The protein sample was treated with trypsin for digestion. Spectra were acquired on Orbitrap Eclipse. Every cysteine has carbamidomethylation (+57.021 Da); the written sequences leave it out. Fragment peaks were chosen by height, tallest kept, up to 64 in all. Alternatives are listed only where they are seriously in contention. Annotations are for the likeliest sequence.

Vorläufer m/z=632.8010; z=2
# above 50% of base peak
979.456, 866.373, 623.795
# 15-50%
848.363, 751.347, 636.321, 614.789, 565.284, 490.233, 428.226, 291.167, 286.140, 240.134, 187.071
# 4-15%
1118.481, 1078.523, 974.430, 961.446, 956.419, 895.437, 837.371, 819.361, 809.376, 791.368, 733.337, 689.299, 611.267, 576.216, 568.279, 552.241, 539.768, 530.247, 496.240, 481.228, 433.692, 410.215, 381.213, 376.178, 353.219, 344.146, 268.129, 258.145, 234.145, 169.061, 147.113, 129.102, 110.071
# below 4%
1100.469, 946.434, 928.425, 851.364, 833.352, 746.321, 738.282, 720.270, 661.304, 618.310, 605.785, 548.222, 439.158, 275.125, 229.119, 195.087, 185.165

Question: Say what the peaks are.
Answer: 110.071 is imm. H, 129.102 is y1-H2O, 147.113 is y1, 169.061 is b2-H2O, 187.071 is b2, 195.087 is internal HG, 229.119 is internal LD, 234.145 is y2, 258.145 is a3, 268.129 is b3-H2O, 275.125 is internal HH, 286.140 is b3, 291.167 is y3, 344.146 is internal LDD, 376.178 is y7^2, 381.213 is b4-H2O, 410.215 is y4-H2O, 428.226 is y4, 433.692 is y8^2, 439.158 is internal DDAH, 481.228 is y9-H2O^2, 490.233 is y9^2, 496.240 is b5-H2O, 539.768 is y10^2, 565.284 is y5, 568.279 is y11^2, 611.267 is b6-H2O, 618.310 is y6-H2O, 623.795 is precursor-H2O^2, 636.321 is y6, 733.337 is y7-H2O, 751.347 is y7, 809.376 is a8, 819.361 is b8-H2O, 837.371 is b8, 848.363 is y8-H2O, 866.373 is y8, 946.434 is a9, 956.419 is b9-H2O, 961.446 is y9-H2O, 974.430 is b9, 979.456 is y9, 1078.523 is y10, 1100.469 is b11-H2O, 1118.481 is b11

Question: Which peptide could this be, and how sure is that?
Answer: EGVLDDAHHGSK
Match probability: 99%

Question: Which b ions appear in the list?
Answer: b2, b3, b8, b9 and b11.

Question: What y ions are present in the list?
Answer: y1, y2, y3, y4, y5, y6, y7, y8, y9, y10 and y11.

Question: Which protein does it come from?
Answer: Heat shock protein 75, putative (TGME49_292920, A0A125YFW3), residues 537 to 548.

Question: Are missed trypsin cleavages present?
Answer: No.